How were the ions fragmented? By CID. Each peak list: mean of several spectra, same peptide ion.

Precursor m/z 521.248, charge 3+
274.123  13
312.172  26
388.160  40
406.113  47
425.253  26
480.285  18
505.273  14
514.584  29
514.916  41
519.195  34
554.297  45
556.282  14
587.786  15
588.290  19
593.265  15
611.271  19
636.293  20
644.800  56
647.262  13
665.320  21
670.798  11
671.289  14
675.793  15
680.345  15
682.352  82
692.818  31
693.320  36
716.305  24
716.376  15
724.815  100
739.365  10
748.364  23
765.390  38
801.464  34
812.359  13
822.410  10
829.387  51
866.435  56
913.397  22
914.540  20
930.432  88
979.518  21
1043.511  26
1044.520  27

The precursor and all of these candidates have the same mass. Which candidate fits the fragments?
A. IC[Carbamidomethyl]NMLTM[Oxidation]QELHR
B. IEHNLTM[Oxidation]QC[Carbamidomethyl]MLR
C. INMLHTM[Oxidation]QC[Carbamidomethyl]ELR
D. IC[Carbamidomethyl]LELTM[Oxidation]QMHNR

A. Number of matched b and y ions: 13 for A, 1 for B, 1 for C and 4 for D.

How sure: high
Peak annotations: 274.123 is b2; 312.172 is y2; 388.160 is b3; 406.113 is int(C[Carbamidomethyl]NM); 425.253 is y3; 519.195 is b4; 554.297 is y4; 587.786 is y9++; 588.290 is y9++ 13C; 636.293 is y10-NH3++; 644.800 is y10++; 665.320 is y5-NH3; 682.352 is y5; 692.818 is y11-CH4SO++; 693.320 is y11-CH4SO++ 13C; 716.305 is b6-NH3; 724.815 is y11++; 765.390 is y6-CH4SO; 812.359 is y6-NH3; 829.387 is y6; 866.435 is y7-CH4SO; 913.397 is y7-NH3; 930.432 is y7; 979.518 is y8-CH4SO; 1043.511 is y8; 1044.520 is y8 13C